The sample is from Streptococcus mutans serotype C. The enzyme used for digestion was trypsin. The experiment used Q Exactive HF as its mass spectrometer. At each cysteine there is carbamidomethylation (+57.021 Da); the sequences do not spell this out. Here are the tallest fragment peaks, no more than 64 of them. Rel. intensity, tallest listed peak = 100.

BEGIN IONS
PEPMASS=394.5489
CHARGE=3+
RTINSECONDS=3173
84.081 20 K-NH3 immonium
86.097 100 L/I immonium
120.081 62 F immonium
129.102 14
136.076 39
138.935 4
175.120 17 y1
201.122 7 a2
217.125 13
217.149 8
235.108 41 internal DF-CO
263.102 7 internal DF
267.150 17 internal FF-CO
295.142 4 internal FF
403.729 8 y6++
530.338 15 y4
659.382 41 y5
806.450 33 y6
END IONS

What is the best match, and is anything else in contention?
IDFFEQVKR
Estimated confidence: secure

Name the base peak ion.
mz=86.097; ion=L/I immonium; description=the immonium ion of leucine or isoleucine